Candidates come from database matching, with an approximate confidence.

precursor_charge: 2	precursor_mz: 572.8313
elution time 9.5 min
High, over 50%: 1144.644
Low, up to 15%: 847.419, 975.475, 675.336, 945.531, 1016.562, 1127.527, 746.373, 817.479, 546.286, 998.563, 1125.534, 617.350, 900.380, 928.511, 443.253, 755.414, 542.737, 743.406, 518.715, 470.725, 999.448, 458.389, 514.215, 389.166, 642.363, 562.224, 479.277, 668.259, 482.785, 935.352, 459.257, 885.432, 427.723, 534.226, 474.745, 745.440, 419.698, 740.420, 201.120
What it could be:
1. KAQLSNITAAK (0.90)
Elemental formula: C49H89N15O16
Calculated monoisotopic mass: 1143.6612 Da
Mass error: -11.5 ppm
Share of listed intensity explained: 13%
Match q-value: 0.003
Organism: Periconia digitata
Observed mass: 1143.648 Da
Peak identities:
201.120	y(2)-NH3
617.350	y(6)
642.363	b(6)
817.479	y(8)
928.511	y(9)-NH3
945.531	y(9)
998.563	b(10)
1016.562	y(10)

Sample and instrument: Sample origin: Periconia digitata. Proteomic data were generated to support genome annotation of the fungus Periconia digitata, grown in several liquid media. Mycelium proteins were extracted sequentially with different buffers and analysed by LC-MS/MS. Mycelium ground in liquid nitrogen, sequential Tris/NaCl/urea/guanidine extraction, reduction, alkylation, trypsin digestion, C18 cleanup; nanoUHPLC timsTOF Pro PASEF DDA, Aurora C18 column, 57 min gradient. Sample details: strain: Y3 (CNCM I-4278); material: mycelium. The protease here was trypsin. Spectra were acquired on timsTOF Pro.